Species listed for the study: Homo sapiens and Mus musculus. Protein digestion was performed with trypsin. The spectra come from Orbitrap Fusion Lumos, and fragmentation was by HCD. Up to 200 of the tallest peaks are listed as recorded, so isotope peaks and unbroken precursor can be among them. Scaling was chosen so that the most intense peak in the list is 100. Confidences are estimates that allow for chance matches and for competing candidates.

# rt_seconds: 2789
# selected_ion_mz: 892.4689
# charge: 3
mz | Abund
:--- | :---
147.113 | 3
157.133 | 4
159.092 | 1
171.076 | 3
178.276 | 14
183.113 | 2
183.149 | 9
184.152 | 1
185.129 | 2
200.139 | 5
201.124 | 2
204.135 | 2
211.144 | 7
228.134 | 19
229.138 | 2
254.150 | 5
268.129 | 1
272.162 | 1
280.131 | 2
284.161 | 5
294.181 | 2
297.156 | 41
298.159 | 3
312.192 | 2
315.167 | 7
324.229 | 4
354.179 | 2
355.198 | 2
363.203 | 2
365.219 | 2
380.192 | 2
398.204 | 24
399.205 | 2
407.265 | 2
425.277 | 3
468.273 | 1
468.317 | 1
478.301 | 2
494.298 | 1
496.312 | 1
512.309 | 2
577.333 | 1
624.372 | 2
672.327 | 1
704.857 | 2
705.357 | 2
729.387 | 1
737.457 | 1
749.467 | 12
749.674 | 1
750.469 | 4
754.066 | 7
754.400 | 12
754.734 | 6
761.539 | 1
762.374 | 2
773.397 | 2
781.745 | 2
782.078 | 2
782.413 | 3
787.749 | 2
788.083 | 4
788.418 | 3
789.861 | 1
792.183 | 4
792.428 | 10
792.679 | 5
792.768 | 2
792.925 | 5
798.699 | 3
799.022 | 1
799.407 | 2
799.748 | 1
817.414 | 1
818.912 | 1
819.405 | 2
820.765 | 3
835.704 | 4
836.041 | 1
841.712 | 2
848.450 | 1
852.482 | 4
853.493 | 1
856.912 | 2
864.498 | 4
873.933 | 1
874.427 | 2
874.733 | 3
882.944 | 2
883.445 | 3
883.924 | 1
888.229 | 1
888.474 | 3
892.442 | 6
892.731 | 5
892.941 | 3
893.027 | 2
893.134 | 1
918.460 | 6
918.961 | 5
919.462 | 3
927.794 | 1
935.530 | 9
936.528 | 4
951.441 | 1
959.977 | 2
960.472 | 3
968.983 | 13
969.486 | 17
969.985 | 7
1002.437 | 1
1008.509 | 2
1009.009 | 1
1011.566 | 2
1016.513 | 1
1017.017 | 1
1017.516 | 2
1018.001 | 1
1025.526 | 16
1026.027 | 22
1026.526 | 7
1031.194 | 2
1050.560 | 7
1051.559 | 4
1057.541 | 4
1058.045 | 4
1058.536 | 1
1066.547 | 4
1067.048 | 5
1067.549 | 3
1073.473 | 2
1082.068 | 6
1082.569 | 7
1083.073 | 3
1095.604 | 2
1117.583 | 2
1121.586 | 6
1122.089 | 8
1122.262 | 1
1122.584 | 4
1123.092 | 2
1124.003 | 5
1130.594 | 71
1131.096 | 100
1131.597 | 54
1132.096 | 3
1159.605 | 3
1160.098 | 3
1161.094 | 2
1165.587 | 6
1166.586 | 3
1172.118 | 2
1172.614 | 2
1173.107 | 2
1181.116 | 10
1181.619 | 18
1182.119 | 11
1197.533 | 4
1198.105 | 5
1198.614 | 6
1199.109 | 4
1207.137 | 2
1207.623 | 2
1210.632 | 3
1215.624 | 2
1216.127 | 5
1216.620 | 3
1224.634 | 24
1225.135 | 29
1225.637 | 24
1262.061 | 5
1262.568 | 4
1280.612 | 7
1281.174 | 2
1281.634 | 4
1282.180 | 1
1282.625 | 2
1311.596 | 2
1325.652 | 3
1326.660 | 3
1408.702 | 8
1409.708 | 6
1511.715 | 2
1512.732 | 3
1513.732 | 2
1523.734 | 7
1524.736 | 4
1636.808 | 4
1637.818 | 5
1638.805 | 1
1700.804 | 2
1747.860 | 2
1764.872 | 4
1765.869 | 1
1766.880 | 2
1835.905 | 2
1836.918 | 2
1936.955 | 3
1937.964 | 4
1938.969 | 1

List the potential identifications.
(carb)-AISTPIITAQLDKDDDADYARLVK (prob. 0.85)

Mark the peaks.
147.11 is y1, 749.47 is y6, 864.50 is y7, 935.53 is y8, 468.27 is y8(2+), 1050.56 is y9, 1165.59 is y10, 1280.61 is y11, 1408.70 is y12, 704.86 is y12(2+), 1523.73 is y13, 762.37 is y13(2+), 1636.81 is y14, 818.91 is y14(2+), 1764.87 is y15, 882.94 is y15(2+), 1835.91 is y16, 918.46 is y16(2+), 1936.96 is y17, 968.98 is y17(2+), 1025.53 is y18(2+), 1082.07 is y19(2+), 1130.59 is y20(2+), 1181.12 is y21(2+), 787.75 is y21(3+), 1224.63 is y22(2+), 1281.17 is y23(2+), 228.13 is b2, 315.17 is b3, 1215.62 is b22(2+), 1747.86 is y15-NH3, 873.93 is y15-H2O(2+), 874.43 is y15-NH3(2+), 959.98 is y17-H2O(2+), 960.47 is y17-NH3(2+), 1016.51 is y18-H2O(2+), 1121.59 is y20-H2O(2+), 1172.12 is y21-H2O(2+), 1216.13 is y22-NH3(2+), 297.16 is b3-H2O, 398.20 is b4-H2O, 200.14 is a2, 183.11 is internal IS-H2O, 183.15 is internal PI-CO, 201.12 is internal IS, 211.14 is internal PI, 294.18 is internal TPI-H2O, 312.19 is internal TPI, 324.23 is internal PII, 425.28 is internal TPII, 496.31 is internal PIITA, 624.37 is internal PIITAQ, 184.15 is internal PI-CO+i, 229.14 is b2+i, 298.16 is b3-H2O+i, 399.21 is b4-H2O+i, 705.36 is y12(2+)+i, 750.47 is y6+i, 788.08 is y21(3+)+i, 788.42 is y21(3+)+2i, 883.45 is y15(2+)+i, 918.96 is y16(2+)+i, 919.46 is y16(2+)+2i, 936.53 is y8+i, 969.49 is y17(2+)+i, 969.99 is y17(2+)+2i, 1017.02 is y18-H2O(2+)+i, 1017.52 is y18-H2O(2+)+2i, 1026.03 is y18(2+)+i, 1026.53 is y18(2+)+2i, 1051.56 is y9+i, 1082.57 is y19(2+)+i, 1083.07 is y19(2+)+2i, 1122.09 is y20-H2O(2+)+i, 1122.58 is y20-H2O(2+)+2i, 1123.09 is y20-H2O(2+)+3i, 1131.10 is y20(2+)+i, 1131.60 is y20(2+)+2i, 1132.10 is y20(2+)+3i, 1166.59 is y10+i, 1172.61 is y21-H2O(2+)+i, 1173.11 is y21-H2O(2+)+2i, 1181.62 is y21(2+)+i, 1182.12 is y21(2+)+2i, 1216.62 is y22-NH3(2+)+i, 1225.14 is y22(2+)+i, 1225.64 is y22(2+)+2i, 1409.71 is y12+i, 1524.74 is y13+i, 1637.82 is y14+i, 1765.87 is y15+i, 1766.88 is y15+2i, 1836.92 is y16+i, 1937.96 is y17+i, 1938.97 is y17+2i